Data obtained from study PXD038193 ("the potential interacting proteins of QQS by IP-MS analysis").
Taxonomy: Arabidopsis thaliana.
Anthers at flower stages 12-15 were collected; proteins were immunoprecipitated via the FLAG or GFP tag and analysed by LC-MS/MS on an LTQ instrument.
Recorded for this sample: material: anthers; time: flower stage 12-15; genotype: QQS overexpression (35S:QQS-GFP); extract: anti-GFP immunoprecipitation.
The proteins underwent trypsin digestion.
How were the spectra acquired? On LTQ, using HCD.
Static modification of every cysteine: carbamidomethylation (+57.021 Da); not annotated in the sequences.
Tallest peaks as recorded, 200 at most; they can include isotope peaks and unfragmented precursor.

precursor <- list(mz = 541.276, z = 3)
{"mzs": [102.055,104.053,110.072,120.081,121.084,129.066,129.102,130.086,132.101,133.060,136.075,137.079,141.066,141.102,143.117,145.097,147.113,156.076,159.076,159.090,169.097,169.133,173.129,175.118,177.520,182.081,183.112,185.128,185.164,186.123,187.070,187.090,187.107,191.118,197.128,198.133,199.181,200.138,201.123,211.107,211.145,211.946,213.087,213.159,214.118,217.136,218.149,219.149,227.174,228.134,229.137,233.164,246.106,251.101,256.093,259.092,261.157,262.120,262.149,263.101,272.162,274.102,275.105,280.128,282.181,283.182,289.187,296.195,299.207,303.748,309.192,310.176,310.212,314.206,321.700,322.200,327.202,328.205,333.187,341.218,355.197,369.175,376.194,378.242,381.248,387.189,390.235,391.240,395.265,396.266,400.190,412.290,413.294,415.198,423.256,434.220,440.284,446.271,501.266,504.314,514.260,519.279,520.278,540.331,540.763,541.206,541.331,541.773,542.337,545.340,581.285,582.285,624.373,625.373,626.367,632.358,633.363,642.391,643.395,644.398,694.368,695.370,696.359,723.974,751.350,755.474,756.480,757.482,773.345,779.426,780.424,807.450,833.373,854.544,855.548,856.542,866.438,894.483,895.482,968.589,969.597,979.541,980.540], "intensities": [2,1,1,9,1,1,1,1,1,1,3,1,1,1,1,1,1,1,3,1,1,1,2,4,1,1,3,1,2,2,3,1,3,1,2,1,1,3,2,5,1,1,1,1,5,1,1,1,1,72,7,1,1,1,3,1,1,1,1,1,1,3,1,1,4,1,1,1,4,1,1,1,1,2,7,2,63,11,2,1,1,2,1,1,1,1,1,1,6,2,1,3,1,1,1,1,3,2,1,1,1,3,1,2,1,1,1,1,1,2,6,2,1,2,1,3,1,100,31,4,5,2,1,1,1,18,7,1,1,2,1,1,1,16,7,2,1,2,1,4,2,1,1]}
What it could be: {"TAQNVEEAFIETAAK": "high, 90%"}
Modified residues: none
Intensity explained: 7%
Assigned peaks: 120.08 -> imm F, 187.11 -> y4-NH3 2+, 632.36 -> y6, 519.28 -> y5, 200.14 -> y2-H2O, 201.12 -> y2-NH3, 779.43 -> y7, 102.06 -> imm E, 147.11 -> y1, 514.26 -> b5, 129.10 -> y1-H2O, 145.10 -> y3 2+, 218.15 -> y2, 390.24 -> y4, 520.28 -> y5 iso1, 130.09 -> y1-NH3, 633.36 -> y6 iso1, 121.08 -> imm F iso1, 780.42 -> y7 iso1, 501.27 -> y5-H2O, 289.19 -> y3, 391.24 -> y4 iso1, 272.16 -> y3-NH3